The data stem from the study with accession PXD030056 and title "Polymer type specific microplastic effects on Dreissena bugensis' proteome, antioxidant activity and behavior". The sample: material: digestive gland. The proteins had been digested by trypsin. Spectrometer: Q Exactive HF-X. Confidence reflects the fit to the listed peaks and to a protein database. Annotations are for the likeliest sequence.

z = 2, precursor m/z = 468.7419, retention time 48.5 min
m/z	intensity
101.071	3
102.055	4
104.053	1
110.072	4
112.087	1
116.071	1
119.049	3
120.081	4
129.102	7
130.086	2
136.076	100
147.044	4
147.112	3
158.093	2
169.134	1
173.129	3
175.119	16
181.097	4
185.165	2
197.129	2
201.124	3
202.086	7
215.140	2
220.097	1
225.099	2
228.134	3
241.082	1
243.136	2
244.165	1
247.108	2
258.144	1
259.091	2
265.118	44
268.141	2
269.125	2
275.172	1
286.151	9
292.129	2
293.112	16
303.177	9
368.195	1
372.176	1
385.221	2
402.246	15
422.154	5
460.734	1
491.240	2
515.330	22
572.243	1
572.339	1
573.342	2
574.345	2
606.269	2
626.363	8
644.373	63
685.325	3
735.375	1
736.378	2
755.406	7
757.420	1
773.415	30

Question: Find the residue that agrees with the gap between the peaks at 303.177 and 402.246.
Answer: The step is 99.069; valine (V) has residue mass 99.068 and matches it.

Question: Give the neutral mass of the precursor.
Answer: Evaluating 2 × (m/z − 1.00728) gives 935.469 Da.

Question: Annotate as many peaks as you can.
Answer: 101.071 imm(Q); 102.055 imm(E); 112.087 imm(R-NH3); 136.076 imm(Y); 158.093 y1-NH3; 175.119 y1; 215.140 int. EL-CO; 228.134 int. VQ; 241.082 int. EE-H2O; 243.136 int. EL; 259.091 int. EE; 265.118 a2; 286.151 y2-NH3; 293.112 b2; 303.177 y2; 372.176 int. EEL; 385.221 y3-NH3; 402.246 y3; 422.154 b3; 515.330 y4; 626.363 y5-H2O; 644.373 y5; 755.406 y6-H2O; 773.415 y6

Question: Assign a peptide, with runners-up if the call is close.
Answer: YEELVQR (0.99)

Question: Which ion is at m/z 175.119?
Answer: That peak, m/z 175.119, is y1: the last residue (R), charge 1+.

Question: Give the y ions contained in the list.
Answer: y1, y2, y3, y4, y5 and y6.

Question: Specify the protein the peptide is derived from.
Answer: maleylacetoacetate isomerase (DPMN_095973, A0A9D4L8X0, Dreissena polymorpha), residues 143 to 149.